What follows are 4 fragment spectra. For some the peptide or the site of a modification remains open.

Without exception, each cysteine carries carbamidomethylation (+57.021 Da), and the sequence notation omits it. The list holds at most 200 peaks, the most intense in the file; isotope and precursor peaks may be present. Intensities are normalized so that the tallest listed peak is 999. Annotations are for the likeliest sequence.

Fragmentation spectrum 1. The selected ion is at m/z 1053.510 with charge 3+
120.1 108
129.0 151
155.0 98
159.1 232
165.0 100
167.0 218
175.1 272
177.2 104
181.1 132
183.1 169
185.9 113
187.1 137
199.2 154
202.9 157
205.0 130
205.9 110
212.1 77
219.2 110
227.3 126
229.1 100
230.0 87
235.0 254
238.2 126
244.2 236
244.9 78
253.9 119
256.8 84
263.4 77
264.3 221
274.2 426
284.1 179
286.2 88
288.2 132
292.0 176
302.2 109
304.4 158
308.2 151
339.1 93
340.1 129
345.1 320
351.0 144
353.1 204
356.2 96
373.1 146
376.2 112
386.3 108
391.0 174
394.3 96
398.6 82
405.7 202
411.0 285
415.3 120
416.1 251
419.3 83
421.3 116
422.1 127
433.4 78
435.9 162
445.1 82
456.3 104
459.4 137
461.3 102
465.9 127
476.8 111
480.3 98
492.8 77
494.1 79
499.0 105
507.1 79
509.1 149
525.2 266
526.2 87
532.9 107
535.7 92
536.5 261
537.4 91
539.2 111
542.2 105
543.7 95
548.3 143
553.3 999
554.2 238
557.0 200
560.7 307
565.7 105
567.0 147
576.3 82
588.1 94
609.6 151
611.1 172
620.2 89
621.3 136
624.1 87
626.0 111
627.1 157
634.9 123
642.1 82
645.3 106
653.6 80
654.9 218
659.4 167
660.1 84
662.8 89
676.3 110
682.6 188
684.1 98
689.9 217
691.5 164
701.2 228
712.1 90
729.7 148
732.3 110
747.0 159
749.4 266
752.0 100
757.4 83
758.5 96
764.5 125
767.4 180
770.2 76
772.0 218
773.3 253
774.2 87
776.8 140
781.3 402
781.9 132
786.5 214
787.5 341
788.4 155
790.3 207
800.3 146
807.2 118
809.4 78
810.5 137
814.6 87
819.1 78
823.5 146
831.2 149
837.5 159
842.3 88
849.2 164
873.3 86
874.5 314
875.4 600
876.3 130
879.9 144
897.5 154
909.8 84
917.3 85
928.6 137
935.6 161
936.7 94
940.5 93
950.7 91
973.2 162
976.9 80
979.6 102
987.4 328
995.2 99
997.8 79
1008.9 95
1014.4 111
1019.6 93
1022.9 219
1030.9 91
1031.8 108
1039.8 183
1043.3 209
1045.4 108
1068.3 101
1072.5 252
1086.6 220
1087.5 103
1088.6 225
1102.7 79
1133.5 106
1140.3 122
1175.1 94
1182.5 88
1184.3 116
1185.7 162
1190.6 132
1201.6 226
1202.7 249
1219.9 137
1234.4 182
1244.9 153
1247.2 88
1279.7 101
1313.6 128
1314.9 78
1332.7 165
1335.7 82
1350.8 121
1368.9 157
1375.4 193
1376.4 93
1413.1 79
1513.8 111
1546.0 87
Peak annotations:
175.1 → y1
456.3 → y4
553.3 → y5
787.5 → y7
874.5 → y8
987.4 → y9
494.1 → y9²⁺
1086.6 → y10
1201.6 → y11
653.6 → y17³⁺
205.0 → b2
292.0 → b3
548.3 → b6
187.1 → b2-H2O
274.2 → b3-H2O
345.1 → b4-H2O
1133.5 → y19²⁺ or b20-H2O²⁺
159.1 → immonium W
554.2 → y5 isotope
788.4 → y7 isotope
1087.5 → y10 isotope
Possible sequences:
1. FGSAGQDTQFCLWDLTEDVLSPHPPLAR isolated at M+1 (high)
Matched intensity: 17%

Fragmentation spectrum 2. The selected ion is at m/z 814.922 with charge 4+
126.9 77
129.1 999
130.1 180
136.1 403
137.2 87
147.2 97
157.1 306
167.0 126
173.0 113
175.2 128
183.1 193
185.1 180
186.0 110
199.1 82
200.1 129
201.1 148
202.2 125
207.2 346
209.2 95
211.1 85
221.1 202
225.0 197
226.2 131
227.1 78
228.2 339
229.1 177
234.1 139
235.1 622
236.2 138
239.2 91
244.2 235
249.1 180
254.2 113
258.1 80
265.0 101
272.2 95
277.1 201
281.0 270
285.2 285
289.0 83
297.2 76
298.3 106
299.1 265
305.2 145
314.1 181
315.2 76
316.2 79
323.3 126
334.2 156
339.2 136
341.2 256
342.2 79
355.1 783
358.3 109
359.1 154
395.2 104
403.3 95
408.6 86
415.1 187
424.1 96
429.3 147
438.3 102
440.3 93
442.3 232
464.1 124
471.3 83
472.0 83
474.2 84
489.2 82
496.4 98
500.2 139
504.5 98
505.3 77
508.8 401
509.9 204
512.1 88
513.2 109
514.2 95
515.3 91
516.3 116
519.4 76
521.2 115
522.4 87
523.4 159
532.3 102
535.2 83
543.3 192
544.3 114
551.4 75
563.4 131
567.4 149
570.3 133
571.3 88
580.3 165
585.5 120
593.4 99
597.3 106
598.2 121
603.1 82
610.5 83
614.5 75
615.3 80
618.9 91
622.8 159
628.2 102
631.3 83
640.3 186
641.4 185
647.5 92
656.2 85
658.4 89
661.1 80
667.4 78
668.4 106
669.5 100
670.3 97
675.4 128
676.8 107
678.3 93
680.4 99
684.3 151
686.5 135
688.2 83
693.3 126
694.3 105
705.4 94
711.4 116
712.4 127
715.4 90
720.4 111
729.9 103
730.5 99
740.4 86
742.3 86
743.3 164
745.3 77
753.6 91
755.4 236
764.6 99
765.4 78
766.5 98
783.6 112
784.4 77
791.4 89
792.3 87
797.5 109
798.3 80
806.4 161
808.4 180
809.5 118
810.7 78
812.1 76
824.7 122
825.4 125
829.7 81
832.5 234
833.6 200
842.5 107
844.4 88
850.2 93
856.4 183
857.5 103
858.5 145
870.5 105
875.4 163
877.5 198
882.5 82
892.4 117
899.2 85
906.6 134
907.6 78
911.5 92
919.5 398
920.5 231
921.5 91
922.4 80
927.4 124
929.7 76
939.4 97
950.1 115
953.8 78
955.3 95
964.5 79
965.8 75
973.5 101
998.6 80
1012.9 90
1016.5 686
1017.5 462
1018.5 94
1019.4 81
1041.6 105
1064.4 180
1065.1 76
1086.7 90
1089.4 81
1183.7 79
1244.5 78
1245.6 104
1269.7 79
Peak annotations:
147.2 → y1
234.1 → y2
305.2 → y3
442.3 → y4
543.3 → y5
658.4 → y6
745.3 → y7
919.5 → y9
1016.5 → y10
508.8 → y10²⁺
1244.5 → y12
235.1 → b2
334.2 → b3
1041.6 → b10
1269.7 → b12
906.6 → b17²⁺
950.1 → b18²⁺
129.1 → y1-H2O
998.6 → y10-H2O
316.2 → b3-H2O
207.2 → a2
920.5 → y9 isotope
1017.5 → y10 isotope
Possible sequences:
1. SFVKPPSIANLDKVNSNSLDLPSSSDTHASK isolated at M+1 (high)
Matched intensity: 21%

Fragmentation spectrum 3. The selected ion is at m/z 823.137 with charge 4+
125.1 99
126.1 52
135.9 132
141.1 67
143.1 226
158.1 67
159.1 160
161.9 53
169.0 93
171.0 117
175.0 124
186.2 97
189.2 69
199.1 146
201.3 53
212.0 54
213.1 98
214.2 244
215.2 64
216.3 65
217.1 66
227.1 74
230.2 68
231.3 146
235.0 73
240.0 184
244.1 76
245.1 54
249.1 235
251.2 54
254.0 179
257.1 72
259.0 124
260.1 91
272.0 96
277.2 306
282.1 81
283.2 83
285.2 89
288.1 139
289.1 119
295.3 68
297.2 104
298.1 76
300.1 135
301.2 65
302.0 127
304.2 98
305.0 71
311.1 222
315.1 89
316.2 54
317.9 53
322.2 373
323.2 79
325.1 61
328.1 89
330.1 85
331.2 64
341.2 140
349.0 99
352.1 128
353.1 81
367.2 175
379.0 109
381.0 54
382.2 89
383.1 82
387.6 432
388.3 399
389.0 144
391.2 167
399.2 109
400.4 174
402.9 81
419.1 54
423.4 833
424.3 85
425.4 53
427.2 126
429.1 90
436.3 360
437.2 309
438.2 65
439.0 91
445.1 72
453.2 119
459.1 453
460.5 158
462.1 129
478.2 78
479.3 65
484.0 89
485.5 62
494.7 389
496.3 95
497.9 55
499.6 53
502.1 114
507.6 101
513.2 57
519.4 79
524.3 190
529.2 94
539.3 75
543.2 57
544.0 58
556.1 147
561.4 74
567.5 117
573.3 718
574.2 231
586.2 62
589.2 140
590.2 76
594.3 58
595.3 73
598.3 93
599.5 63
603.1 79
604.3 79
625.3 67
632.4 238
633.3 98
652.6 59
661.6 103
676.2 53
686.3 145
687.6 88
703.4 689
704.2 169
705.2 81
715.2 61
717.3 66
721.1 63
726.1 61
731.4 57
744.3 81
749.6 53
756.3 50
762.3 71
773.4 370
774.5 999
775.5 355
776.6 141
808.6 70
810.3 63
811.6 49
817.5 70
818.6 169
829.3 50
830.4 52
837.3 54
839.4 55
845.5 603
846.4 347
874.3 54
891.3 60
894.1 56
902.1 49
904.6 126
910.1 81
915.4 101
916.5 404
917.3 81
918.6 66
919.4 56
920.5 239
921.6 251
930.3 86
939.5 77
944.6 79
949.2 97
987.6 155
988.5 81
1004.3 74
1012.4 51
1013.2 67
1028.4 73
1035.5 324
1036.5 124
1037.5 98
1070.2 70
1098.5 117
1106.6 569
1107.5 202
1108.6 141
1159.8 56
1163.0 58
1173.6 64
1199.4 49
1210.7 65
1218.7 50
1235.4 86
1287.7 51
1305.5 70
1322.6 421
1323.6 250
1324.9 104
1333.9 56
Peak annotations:
175.0 → y1
436.3 → y3
573.3 → y4
686.3 → y5
773.4 → y6
920.5 → y7
1035.5 → y8
1106.6 → y9
1322.6 → y11
322.2 → b3
561.4 → b6
632.4 → b7
703.4 → b8
774.5 → b9
845.5 → b10
423.4 → b10²⁺
916.5 → b11
459.1 → b11²⁺
987.6 → b12
494.7 → b12²⁺
158.1 → y1-NH3
304.2 → b3-H2O
391.2 → a4
387.6 → b9²⁺ or y6²⁺
910.1 → b20-H2O²⁺ or y26³⁺
574.2 → y4 isotope
633.3 → b7 isotope
704.2 → b8 isotope
775.5 → b9 isotope
846.4 → b10 isotope
917.3 → b11 isotope
988.5 → b12 isotope
1036.5 → y8 isotope
1107.5 → y9 isotope
1323.6 → y11 isotope
Possible sequences:
1. ALHPAAAAAAAAASTEFENAESEADFSIHFNR isolated at M+2 (moderate)
2. ALHPAAAAAAAAASTEFEN[+0.9840]AESEADFSIHFNR isolated at M+1 (very low)
The extra dalton could be deamidation or an isotope peak.
Protein match: Centrosomal protein 170 (Cep170, A0A0G2K315)
Protein positions: 1605-1636

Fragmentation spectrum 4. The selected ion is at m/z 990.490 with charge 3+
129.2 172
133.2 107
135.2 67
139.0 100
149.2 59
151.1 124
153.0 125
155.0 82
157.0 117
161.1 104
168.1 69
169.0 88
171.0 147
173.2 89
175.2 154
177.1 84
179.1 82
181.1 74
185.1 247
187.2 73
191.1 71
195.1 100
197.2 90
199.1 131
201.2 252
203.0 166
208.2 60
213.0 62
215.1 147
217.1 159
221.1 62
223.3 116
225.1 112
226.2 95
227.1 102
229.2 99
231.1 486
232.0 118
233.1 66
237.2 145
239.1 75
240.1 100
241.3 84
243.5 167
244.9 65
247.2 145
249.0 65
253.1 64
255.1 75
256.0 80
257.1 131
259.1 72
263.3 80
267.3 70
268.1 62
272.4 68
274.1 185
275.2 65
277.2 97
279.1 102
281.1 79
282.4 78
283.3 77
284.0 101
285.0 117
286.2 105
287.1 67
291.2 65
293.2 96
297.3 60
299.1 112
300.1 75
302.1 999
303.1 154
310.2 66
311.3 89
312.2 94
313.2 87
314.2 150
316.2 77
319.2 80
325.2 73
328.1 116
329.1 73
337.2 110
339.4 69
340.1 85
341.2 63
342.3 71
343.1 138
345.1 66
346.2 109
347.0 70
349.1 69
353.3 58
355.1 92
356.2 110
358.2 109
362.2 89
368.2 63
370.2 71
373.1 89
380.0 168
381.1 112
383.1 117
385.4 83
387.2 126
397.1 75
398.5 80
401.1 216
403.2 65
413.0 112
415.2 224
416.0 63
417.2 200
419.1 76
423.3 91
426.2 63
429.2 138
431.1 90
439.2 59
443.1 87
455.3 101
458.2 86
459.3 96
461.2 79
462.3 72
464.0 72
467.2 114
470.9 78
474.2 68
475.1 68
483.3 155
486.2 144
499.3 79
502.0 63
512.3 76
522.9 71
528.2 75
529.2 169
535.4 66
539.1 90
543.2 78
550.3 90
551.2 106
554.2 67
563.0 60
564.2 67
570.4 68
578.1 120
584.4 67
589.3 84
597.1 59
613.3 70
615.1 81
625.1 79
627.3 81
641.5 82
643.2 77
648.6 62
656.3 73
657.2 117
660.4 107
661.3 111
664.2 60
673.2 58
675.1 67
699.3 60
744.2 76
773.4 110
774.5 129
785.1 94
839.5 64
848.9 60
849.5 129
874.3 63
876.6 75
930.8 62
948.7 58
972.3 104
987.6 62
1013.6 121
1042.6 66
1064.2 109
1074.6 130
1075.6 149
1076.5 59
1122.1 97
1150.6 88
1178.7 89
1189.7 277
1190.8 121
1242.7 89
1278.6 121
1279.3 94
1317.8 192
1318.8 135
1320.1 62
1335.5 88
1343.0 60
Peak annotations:
175.2 → y1
660.4 → y5
773.4 → y6
987.6 → y8
1074.6 → y9
1189.7 → y10
1317.8 → y11
1013.6 → y17²⁺
1064.2 → y18²⁺
1242.7 → y21²⁺
231.1 → b2
302.1 → b3
415.2 → b4
486.2 → b5
512.3 → y4-NH3
1190.8 → y10 isotope
1318.8 → y11 isotope
Possible sequences:
1. DDAIAELDTLSEESYKDSTLIMQLLR (very high)
Matched intensity: 17%
Protein match: 14-3-3 protein epsilon (Ywhae, P62260)
Protein positions: 200-225

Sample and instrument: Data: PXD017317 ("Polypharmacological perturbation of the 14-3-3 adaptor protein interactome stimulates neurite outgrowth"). Biological source: Rattus norvegicus. Digestion: trypsin. Tandem mass spectra were obtained on Orbitrap Fusion. Fragment masses are of low resolution, good to about 0.5 m/z.